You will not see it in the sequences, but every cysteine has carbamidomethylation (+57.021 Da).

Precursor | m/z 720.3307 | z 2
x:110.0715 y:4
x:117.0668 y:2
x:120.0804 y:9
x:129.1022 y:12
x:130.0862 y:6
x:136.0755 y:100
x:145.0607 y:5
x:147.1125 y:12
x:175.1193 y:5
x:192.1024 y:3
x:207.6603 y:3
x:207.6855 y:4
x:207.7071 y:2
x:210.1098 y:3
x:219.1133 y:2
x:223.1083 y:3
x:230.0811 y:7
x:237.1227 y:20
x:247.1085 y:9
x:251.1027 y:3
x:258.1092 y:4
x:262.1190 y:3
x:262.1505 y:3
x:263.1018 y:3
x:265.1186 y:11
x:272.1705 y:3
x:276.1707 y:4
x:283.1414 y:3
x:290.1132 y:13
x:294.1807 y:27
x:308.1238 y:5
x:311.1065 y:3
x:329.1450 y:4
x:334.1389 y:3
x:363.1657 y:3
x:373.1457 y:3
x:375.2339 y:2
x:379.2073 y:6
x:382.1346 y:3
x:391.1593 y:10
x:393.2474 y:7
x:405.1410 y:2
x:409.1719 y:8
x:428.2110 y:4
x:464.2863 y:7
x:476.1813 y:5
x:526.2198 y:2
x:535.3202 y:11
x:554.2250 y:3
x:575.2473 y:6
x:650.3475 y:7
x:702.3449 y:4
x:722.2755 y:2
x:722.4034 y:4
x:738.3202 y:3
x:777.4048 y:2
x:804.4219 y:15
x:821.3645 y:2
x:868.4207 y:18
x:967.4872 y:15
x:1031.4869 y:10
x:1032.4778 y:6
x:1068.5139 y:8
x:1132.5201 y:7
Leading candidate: GSYTYM[Oxidation]ADAAVFK
Confidence: 0.99
Mods: oxidation on M6
Formula: C65H94N14O21S
Matched intensity: 76%
Neutral mass: 1438.647 Da
Residues the ladder does not order: G1-S2, M6-A7
Ions assigned:
- imm(Y), 136.0755
- y2, 294.1807
- YT-CO internal, 237.1227
- y8, 868.4207
- y9-CH4SO, 967.4872
- y8-CH4SO, 804.4219
- b3-H2O, 290.1132
- y1, 147.1125
- y1-H2O, 129.1022
- YT internal, 265.1186
- y5, 535.3202
- b4-H2O, 391.1593
- y9, 1031.4869
- YT-H2O internal, 247.1085
- imm(F), 120.0804
- b4, 409.1719
- y6, 650.3475
- y3, 393.2474
- y10, 1132.5201
- y4, 464.2863
- y1-NH3, 130.0862
- b3, 308.1238
- b2, 145.0607
- ADAA internal, 329.1450
- y2-H2O, 276.1707
- ADA internal, 258.1092
- SY-CO internal, 223.1083
- b5-H2O, 554.2250
- SY internal, 251.1027
- YM[Oxidation] internal, 311.1065
- a2, 117.0668
- M[Oxidation]ADA internal, 405.1410

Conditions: The protease here was trypsin. Fragmentation was carried out by HCD, with Q Exactive as the instrument.